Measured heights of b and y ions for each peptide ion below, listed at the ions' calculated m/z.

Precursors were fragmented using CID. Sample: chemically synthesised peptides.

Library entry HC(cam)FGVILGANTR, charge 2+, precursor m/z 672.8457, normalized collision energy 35
m/z=276.167 | y=1 | assignment=y2
m/z=298.097 | y=40 | assignment=b2
m/z=316.180 | y=2 | assignment=y6²⁺
m/z=357.673 | y=6 | assignment=b6²⁺
m/z=372.722 | y=4 | assignment=y7²⁺
m/z=390.210 | y=4 | assignment=y3
m/z=414.215 | y=3 | assignment=b7²⁺
m/z=422.256 | y=2 | assignment=y8²⁺
m/z=442.726 | y=3 | assignment=b8²⁺
m/z=445.165 | y=9 | assignment=b3
m/z=450.767 | y=1 | assignment=y9²⁺
m/z=461.247 | y=5 | assignment=y4
m/z=478.245 | y=3 | assignment=b9²⁺
m/z=502.187 | y=8 | assignment=b4
m/z=518.268 | y=34 | assignment=y5
m/z=524.301 | y=2 | assignment=y10²⁺
m/z=535.266 | y=2 | assignment=b10²⁺
m/z=585.790 | y=5 | assignment=b11²⁺
m/z=601.255 | y=21 | assignment=b5
m/z=604.316 | y=14 | assignment=y11²⁺
m/z=631.352 | y=32 | assignment=y6
m/z=714.339 | y=19 | assignment=b6
m/z=744.436 | y=41 | assignment=y7
m/z=827.423 | y=21 | assignment=b7
m/z=843.505 | y=8 | assignment=y8
m/z=884.445 | y=4 | assignment=b8
m/z=900.526 | y=53 | assignment=y9
m/z=955.482 | y=4 | assignment=b9
m/z=1047.595 | y=100 | assignment=y10
m/z=1069.525 | y=4 | assignment=b10
m/z=1170.572 | y=4 | assignment=b11
m/z=1207.625 | y=28 | assignment=y11

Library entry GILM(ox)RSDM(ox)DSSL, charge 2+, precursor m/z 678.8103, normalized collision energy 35
m/z=219.134 | y=6 | assignment=y2
m/z=284.197 | y=3 | assignment=b3
m/z=306.166 | y=2 | assignment=y3
m/z=395.200 | y=1 | assignment=b7²⁺
m/z=421.193 | y=5 | assignment=y4
m/z=431.232 | y=4 | assignment=b4
m/z=463.698 | y=1 | assignment=y8²⁺
m/z=468.717 | y=2 | assignment=b8²⁺
m/z=526.231 | y=9 | assignment=b9²⁺
m/z=537.216 | y=4 | assignment=y9²⁺
m/z=568.228 | y=9 | assignment=y5
m/z=569.747 | y=30 | assignment=b10²⁺
m/z=587.333 | y=14 | assignment=b5
m/z=593.758 | y=27 | assignment=y10²⁺
m/z=613.263 | y=100 | assignment=b11²⁺
m/z=650.300 | y=20 | assignment=y11²⁺
m/z=770.287 | y=6 | assignment=y7
m/z=789.392 | y=11 | assignment=b7
m/z=926.388 | y=9 | assignment=y8
m/z=936.428 | y=16 | assignment=b8
m/z=1051.455 | y=16 | assignment=b9
m/z=1073.424 | y=5 | assignment=y9
m/z=1138.487 | y=28 | assignment=b10
m/z=1186.508 | y=3 | assignment=y10
m/z=1225.519 | y=3 | assignment=b11

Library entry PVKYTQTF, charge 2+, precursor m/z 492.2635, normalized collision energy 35
m/z=166.086 | y=29 | assignment=y1
m/z=197.128 | y=31 | assignment=b2
m/z=244.647 | y=1 | assignment=b4²⁺
m/z=267.134 | y=54 | assignment=y2
m/z=295.171 | y=1 | assignment=b5²⁺
m/z=325.223 | y=17 | assignment=b3
m/z=359.200 | y=6 | assignment=b6²⁺
m/z=395.193 | y=26 | assignment=y3
m/z=409.724 | y=50 | assignment=b7²⁺
m/z=443.737 | y=4 | assignment=y7²⁺
m/z=589.334 | y=19 | assignment=b5
m/z=659.304 | y=16 | assignment=y5
m/z=717.393 | y=67 | assignment=b6
m/z=787.398 | y=100 | assignment=y6
m/z=818.441 | y=31 | assignment=b7
m/z=886.467 | y=17 | assignment=y7

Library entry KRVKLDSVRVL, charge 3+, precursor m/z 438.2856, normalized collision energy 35
m/z=132.102 | y=1 | assignment=y1
m/z=231.170 | y=1 | assignment=y2
m/z=256.687 | y=6 | assignment=b4²⁺
m/z=285.203 | y=2 | assignment=b2
m/z=287.190 | y=3 | assignment=y5²⁺
m/z=313.229 | y=19 | assignment=b5²⁺
m/z=344.703 | y=1 | assignment=y6²⁺
m/z=370.742 | y=84 | assignment=b6²⁺
m/z=384.272 | y=7 | assignment=b3
m/z=387.271 | y=12 | assignment=y3
m/z=401.245 | y=83 | assignment=y7²⁺
m/z=414.259 | y=7 | assignment=b7²⁺
m/z=463.793 | y=3 | assignment=b8²⁺
m/z=465.293 | y=1 | assignment=y8²⁺
m/z=486.340 | y=19 | assignment=y4
m/z=512.367 | y=24 | assignment=b4
m/z=514.827 | y=5 | assignment=y9²⁺
m/z=541.843 | y=7 | assignment=b9²⁺
m/z=573.372 | y=100 | assignment=y5
m/z=591.378 | y=7 | assignment=b10²⁺
m/z=592.877 | y=8 | assignment=y10²⁺
m/z=625.451 | y=2 | assignment=b5
m/z=688.399 | y=42 | assignment=y6
m/z=801.483 | y=7 | assignment=y7

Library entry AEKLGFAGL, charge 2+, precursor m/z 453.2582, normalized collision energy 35
m/z=132.102 | y=6 | assignment=y1
m/z=189.123 | y=15 | assignment=y2
m/z=201.087 | y=33 | assignment=b2
m/z=260.160 | y=10 | assignment=y3
m/z=329.182 | y=10 | assignment=b3
m/z=353.218 | y=2 | assignment=y7²⁺
m/z=359.200 | y=1 | assignment=b7²⁺
m/z=387.711 | y=34 | assignment=b8²⁺
m/z=407.229 | y=14 | assignment=y4
m/z=417.740 | y=8 | assignment=y8²⁺
m/z=442.266 | y=19 | assignment=b4
m/z=464.250 | y=9 | assignment=y5
m/z=499.287 | y=14 | assignment=b5
m/z=577.334 | y=33 | assignment=y6
m/z=646.356 | y=18 | assignment=b6
m/z=705.429 | y=100 | assignment=y7
m/z=717.393 | y=25 | assignment=b7
m/z=774.414 | y=25 | assignment=b8
m/z=834.472 | y=4 | assignment=y8

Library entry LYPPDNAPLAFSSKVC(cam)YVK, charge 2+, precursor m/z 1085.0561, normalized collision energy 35
m/z=792.416 | y=2 | assignment=y14²⁺
m/z=883.471 | y=2 | assignment=y7
m/z=946.982 | y=100 | assignment=y17²⁺
m/z=970.503 | y=1 | assignment=y8
m/z=1028.514 | y=1 | assignment=y18²⁺
m/z=1398.745 | y=3 | assignment=y12

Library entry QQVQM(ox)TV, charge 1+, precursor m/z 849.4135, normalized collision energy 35
m/z=356.193 | y=8 | assignment=b3
m/z=366.169 | y=38 | assignment=y3
m/z=484.251 | y=18 | assignment=b4
m/z=494.228 | y=82 | assignment=y4
m/z=593.296 | y=74 | assignment=y5
m/z=631.287 | y=51 | assignment=b5
m/z=721.355 | y=3 | assignment=y6
m/z=732.334 | y=100 | assignment=b6

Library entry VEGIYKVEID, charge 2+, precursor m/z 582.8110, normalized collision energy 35
m/z=229.118 | y=29 | assignment=b2
m/z=247.129 | y=12 | assignment=y2
m/z=286.140 | y=15 | assignment=b3
m/z=376.171 | y=2 | assignment=y3
m/z=399.224 | y=27 | assignment=b4
m/z=440.245 | y=2 | assignment=y7²⁺
m/z=459.750 | y=12 | assignment=b8²⁺
m/z=468.755 | y=3 | assignment=y8²⁺
m/z=475.240 | y=7 | assignment=y4
m/z=516.292 | y=60 | assignment=b9²⁺
m/z=533.277 | y=7 | assignment=y9²⁺
m/z=562.287 | y=14 | assignment=b5
m/z=603.335 | y=13 | assignment=y5
m/z=690.382 | y=5 | assignment=b6
m/z=766.398 | y=100 | assignment=y6
m/z=789.451 | y=9 | assignment=b7
m/z=879.482 | y=7 | assignment=y7
m/z=918.493 | y=48 | assignment=b8
m/z=936.504 | y=89 | assignment=y8
m/z=1031.577 | y=16 | assignment=b9
m/z=1065.546 | y=3 | assignment=y9

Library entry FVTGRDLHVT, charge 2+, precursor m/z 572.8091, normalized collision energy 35
m/z=219.134 | y=6 | assignment=y2
m/z=247.144 | y=2 | assignment=b2
m/z=356.193 | y=3 | assignment=y3
m/z=449.741 | y=31 | assignment=y8²⁺
m/z=463.746 | y=94 | assignment=b8²⁺
m/z=469.277 | y=10 | assignment=y4
m/z=499.275 | y=26 | assignment=y9²⁺
m/z=513.280 | y=100 | assignment=b9²⁺
m/z=676.341 | y=20 | assignment=b6
m/z=789.425 | y=7 | assignment=b7
m/z=797.426 | y=2 | assignment=y7
m/z=898.474 | y=9 | assignment=y8
m/z=926.484 | y=10 | assignment=b8